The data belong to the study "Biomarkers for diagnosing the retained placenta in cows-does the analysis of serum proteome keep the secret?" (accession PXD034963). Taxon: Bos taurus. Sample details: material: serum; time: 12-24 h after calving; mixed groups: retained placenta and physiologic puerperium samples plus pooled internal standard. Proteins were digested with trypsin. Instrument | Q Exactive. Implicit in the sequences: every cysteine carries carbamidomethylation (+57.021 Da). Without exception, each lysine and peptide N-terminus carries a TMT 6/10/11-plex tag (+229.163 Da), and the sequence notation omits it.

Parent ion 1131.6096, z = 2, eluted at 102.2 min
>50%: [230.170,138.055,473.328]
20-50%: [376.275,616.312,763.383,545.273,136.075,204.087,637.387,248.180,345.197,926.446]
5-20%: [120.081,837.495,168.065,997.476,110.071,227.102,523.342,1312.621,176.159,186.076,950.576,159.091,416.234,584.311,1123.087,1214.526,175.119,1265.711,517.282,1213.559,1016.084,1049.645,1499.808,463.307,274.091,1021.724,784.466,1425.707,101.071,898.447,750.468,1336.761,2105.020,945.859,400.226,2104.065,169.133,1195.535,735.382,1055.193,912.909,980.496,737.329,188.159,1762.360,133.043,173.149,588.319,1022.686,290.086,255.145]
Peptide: DAEAFYASEVLSINFK [99%]
PTMs: only the fixed ones; Elemental formula: C99[13C]8H162N20[15N]2O31; Calculated mass: 2261.1985 Da; Error: +2.7 ppm; Cleavages seen: 14 of 15; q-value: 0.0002
What each peak is: {"120.081": "immonium F", "136.075": "immonium Y", "230.170": "tag ion", "345.197": "b1", "376.275": "y1", "416.234": "b2", "517.282": "a3", "523.342": "y2", "545.273": "b3", "588.319": "a4", "616.312": "b4", "637.387": "y3", "735.382": "a5", "750.468": "y4", "763.383": "b5", "837.495": "y5", "898.447": "a6", "926.446": "b6", "950.576": "y6", "997.476": "b7", "1049.645": "y7", "1123.087": "precursor-NH3++", "1195.535": "b9-H2O", "1213.559": "b9", "1265.711": "y9", "1312.621": "b10", "1336.761": "y10", "1425.707": "b11", "1499.808": "y11"}